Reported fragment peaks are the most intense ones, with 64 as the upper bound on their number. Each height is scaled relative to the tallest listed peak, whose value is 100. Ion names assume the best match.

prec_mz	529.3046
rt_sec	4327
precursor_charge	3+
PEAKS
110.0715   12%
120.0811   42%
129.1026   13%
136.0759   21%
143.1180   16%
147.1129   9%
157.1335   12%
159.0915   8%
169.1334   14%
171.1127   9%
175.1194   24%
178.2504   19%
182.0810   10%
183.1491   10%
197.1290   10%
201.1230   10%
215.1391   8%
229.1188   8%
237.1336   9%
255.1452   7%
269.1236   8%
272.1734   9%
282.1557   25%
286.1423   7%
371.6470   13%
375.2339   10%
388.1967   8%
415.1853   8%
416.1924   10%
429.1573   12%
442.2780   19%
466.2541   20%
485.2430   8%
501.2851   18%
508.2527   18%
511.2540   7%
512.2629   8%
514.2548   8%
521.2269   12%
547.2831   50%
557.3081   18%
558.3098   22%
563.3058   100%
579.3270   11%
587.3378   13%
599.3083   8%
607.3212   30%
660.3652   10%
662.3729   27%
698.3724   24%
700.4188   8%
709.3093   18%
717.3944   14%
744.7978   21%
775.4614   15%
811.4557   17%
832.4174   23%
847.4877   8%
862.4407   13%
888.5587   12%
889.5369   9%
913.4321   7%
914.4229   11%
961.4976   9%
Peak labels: y5 (563.3058); y6 (662.3729); y5^2+ (282.1557); y1 (175.1194); b7 (698.3724); y4 (466.2541); b8 (811.4557); y7 (775.4614); a2 (157.1335); imm H (110.0715); b6 (599.3083); internal GDEL (415.1853)
Ranked matches:
- LAGDELVLIVPPGHR (prob. 90%)
Mods: none
Formula: C72H120N20O20
Bonds covered: 7 of 14
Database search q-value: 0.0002

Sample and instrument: organism=Moorella thermoacetica ATCC 39073. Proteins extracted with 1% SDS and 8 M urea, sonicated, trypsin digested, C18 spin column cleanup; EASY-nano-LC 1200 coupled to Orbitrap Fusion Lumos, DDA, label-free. The protease here was trypsin. MS/MS on Orbitrap Fusion Lumos, fragmentation by HCD.